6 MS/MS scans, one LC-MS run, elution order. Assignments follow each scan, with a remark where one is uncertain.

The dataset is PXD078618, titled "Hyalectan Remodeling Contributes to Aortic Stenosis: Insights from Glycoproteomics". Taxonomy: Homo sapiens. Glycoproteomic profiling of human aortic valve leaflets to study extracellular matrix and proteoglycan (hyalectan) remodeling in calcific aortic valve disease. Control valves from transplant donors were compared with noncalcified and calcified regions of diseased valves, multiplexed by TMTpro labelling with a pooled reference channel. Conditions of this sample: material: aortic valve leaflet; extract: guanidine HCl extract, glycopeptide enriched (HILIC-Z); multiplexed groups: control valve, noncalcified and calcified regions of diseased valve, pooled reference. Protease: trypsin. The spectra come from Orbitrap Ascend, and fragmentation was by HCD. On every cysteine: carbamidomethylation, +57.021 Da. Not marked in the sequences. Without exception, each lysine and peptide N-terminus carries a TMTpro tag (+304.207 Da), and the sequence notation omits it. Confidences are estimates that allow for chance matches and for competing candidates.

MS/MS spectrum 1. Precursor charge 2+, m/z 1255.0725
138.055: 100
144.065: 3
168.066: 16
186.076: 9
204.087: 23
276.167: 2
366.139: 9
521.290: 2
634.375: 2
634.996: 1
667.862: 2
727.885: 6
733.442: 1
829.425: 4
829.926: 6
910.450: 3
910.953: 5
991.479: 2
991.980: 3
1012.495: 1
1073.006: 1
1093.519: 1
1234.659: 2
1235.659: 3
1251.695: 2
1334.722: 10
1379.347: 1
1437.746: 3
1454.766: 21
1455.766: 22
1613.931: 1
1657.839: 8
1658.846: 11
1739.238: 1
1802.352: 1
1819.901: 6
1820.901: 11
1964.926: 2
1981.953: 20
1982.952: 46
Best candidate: SELVN(HexNAc3Hex4)ETR (strong, 90%)
Precursor mass error: +0.8 ppm
Peak identities: 138.055 is oxonium HexNAc fragment | 144.065 is oxonium HexNAc fragment | 168.066 is oxonium HexNAc-2H2O | 186.076 is oxonium HexNAc-H2O | 204.087 is oxonium HexNAc | 276.167 is y2 | 366.139 is oxonium HexHexNAc | 521.290 is b2 | 634.375 is b3 | 727.885 is Y1++ | 733.442 is b4 | 829.425 is Y2++ | 829.926 is Y2++ M+1 | 910.450 is Y3++ | 910.953 is Y3++ M+1 | 991.479 is Y4++ | 991.980 is Y4++ M+1 | 1251.695 is Y0 | 1454.766 is Y1 | 1455.766 is Y1 M+1 | 1657.839 is Y2 | 1658.846 is Y2 M+1 | 1819.901 is Y3 | 1820.901 is Y3 M+1 | 1981.953 is Y4 | 1982.952 is Y4 M+1

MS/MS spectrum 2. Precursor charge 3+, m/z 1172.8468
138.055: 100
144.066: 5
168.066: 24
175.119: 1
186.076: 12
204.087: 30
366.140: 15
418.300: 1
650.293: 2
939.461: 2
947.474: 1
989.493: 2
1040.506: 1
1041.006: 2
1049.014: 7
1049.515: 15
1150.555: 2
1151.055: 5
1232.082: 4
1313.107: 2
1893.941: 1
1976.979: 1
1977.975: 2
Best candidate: LQNNENN(HexNAc4Hex5)ISCVER (strong, 90%)
Precursor mass error: +1.0 ppm
Peak identities: 138.055 is oxonium HexNAc fragment | 144.066 is oxonium HexNAc fragment | 168.066 is oxonium HexNAc-2H2O | 175.119 is y1 | 186.076 is oxonium HexNAc-H2O | 204.087 is oxonium HexNAc | 366.140 is oxonium HexHexNAc | 418.300 is b1 | 650.293 is y5 | 947.474 is Y0++ | 1049.014 is Y1++ | 1049.515 is Y1++ M+1 | 1150.555 is Y2++ | 1151.055 is Y2++ M+1 | 1893.941 is Y0

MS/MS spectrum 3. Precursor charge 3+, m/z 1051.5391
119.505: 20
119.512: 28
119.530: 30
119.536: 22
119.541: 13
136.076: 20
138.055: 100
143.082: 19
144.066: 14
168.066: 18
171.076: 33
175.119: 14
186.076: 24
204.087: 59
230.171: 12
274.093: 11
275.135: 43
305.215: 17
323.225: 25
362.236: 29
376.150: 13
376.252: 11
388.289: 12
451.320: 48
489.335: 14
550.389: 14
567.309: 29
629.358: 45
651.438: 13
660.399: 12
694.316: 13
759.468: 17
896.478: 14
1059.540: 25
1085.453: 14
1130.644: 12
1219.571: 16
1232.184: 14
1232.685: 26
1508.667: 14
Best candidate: NLQVYN(HexNAc2Hex3)ATSNSLTVK (strong, 90%)
Precursor mass error: +2.0 ppm
Peak identities: 136.076 is Imm-Y | 138.055 is oxonium HexNAc fragment | 144.066 is oxonium HexNAc fragment | 168.066 is oxonium HexNAc-2H2O | 186.076 is oxonium HexNAc-H2O | 204.087 is oxonium HexNAc | 305.215 is whole tag | 451.320 is y1 | 550.389 is y2 | 651.438 is y3 | 660.399 is b3 | 759.468 is b4 | 1130.644 is Y0++ | 1232.184 is Y1++ | 1232.685 is Y1++ M+1

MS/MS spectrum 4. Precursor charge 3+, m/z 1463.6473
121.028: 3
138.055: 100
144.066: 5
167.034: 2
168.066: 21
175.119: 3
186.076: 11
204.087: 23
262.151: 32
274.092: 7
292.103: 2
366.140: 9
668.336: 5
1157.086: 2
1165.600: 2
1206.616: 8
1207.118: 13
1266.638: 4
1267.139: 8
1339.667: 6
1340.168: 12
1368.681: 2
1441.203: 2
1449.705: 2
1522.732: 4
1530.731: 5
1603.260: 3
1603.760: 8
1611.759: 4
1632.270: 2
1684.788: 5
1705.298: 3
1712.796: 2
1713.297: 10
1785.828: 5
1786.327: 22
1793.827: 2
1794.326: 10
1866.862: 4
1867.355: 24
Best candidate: not identified

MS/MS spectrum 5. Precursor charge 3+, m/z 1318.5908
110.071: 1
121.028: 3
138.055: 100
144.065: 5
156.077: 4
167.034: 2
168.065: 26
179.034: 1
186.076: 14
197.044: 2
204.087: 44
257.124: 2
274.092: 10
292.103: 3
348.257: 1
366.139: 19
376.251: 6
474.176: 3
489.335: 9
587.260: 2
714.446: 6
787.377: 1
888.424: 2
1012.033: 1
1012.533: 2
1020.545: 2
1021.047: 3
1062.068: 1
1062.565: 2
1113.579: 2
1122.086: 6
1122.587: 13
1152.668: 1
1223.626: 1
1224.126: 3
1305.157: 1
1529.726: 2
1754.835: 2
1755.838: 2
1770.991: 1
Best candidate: ALPQPQN(HexNAc4Hex5NeuAc1)VTSLLGCTH (strong, 90%)
Precursor mass error: -1.5 ppm
Peak identities: 110.071 is Imm-H | 138.055 is oxonium HexNAc fragment | 144.065 is oxonium HexNAc fragment | 156.077 is y1 | 168.065 is oxonium HexNAc-2H2O | 186.076 is oxonium HexNAc-H2O | 204.087 is oxonium HexNAc | 257.124 is y2 | 274.092 is oxonium NeuAc-H2O | 292.103 is oxonium NeuAc | 348.257 is a1 | 366.139 is oxonium HexHexNAc | 376.251 is b1 | 474.176 is y4 | 489.335 is b2 | 587.260 is y5 | 714.446 is b4 | 787.377 is y7 | 888.424 is y8 | 1020.545 is Y0++ | 1021.047 is Y0++ M+1 | 1122.086 is Y1++ | 1122.587 is Y1++ M+1 | 1152.668 is b8 | 1223.626 is Y2++ | 1224.126 is Y2++ M+1

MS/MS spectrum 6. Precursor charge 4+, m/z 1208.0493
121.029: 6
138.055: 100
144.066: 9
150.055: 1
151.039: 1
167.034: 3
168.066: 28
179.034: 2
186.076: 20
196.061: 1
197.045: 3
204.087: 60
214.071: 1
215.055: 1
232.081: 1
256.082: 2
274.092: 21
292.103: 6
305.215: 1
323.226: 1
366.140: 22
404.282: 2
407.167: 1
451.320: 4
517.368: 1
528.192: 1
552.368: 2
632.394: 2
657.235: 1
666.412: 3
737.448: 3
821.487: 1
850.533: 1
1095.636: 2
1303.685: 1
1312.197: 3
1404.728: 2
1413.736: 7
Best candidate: VIDFN(HexNAc4Hex5NeuAc2)CTTSSVSSALANTK picked at isotope +1 (strong, 90%)
Peak identities: 138.055 is oxonium HexNAc fragment | 144.066 is oxonium HexNAc fragment | 168.066 is oxonium HexNAc-2H2O | 186.076 is oxonium HexNAc-H2O | 204.087 is oxonium HexNAc | 274.092 is oxonium NeuAc-H2O | 292.103 is oxonium NeuAc | 305.215 is whole tag | 366.140 is oxonium HexHexNAc | 404.282 is b1 | 451.320 is y1 | 517.368 is b2 | 528.192 is oxonium Hex2HexNAc | 552.368 is y2 | 632.394 is b3 | 657.235 is oxonium HexHexNAcNeuAc | 666.412 is y3 | 737.448 is y4 | 850.533 is y5 | 1095.636 is y8 | 1312.197 is Y0++ | 1413.736 is Y1++